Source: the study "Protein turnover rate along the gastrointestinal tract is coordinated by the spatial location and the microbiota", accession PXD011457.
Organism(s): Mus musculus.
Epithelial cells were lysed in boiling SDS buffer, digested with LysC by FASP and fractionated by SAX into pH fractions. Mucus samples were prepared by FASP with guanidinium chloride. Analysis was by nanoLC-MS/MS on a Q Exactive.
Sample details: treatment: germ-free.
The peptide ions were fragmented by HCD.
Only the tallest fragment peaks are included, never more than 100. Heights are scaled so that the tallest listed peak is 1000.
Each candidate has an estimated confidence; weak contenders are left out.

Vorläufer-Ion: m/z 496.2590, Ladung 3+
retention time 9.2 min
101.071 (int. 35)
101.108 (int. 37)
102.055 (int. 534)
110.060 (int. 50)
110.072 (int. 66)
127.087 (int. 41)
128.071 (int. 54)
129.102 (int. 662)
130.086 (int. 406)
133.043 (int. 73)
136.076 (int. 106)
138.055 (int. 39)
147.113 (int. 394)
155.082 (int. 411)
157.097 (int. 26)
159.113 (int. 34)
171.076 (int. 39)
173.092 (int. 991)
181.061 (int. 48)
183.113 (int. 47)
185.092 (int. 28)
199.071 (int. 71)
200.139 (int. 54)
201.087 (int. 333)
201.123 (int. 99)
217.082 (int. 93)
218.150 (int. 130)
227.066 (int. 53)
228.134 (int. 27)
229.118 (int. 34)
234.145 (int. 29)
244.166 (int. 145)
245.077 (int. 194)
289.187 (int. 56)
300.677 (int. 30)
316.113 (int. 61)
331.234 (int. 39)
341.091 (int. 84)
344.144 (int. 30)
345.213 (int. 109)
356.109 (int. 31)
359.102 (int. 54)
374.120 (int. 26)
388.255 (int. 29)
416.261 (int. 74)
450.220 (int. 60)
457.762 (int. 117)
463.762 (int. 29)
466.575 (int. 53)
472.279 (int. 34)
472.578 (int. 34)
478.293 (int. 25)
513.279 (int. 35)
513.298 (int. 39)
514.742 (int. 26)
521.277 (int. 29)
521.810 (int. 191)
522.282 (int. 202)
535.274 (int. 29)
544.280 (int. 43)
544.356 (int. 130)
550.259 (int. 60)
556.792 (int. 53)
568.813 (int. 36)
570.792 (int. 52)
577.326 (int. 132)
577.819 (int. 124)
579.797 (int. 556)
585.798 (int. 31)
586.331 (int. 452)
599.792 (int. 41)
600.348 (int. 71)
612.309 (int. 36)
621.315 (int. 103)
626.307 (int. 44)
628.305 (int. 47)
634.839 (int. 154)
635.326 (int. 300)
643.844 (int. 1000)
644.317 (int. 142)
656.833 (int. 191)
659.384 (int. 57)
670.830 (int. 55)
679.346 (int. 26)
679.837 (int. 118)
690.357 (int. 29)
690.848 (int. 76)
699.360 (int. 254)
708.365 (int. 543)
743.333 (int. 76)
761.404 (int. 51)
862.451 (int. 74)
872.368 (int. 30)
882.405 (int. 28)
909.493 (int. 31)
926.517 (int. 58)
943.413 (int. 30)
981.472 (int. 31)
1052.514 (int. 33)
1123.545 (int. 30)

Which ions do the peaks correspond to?
147.113 (y1), 218.150 (y2), 289.187 (y3), 388.255 (y4), 544.356 (y5), 659.384 (y6), 472.279 (y8^2+), 521.810 (y9^2+), 586.331 (y10^2+), 643.844 (y11^2+), 708.365 (y12^2+), 472.578 (y12^3+), 201.087 (b2), 316.113 (b3), 943.413 (b8), 550.259 (b9^2+), 599.792 (b10^2+), 670.830 (b12^2+), 129.102 (y1-18), 130.086 (y1-17), 200.139 (y2-18), 201.123 (y2-17), 926.517 (y8-17), 463.762 (y8-17^2+), 513.298 (y9-17^2+), 577.326 (y10-18^2+), 577.819 (y10-17^2+), 634.839 (y11-18^2+), 635.326 (y11-17^2+), 699.360 (y12-18^2+), 626.307 (b11-18^2+), 173.092 (a2), 217.082 (int. ED-28), 227.066 (int. ED-18), 228.134 (int. VQ), 229.118 (int. EV), 245.077 (int. ED), 344.144 (int. DEV), 356.109 (int. EDE-18), 374.120 (int. EDE), 513.279 (int. EVQR), 101.071 (Imm-Q), 101.108 (Imm-K), 102.055 (Imm-E)

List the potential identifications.
AEDEVQRDRVAAK
ID confidence: very strong, 99%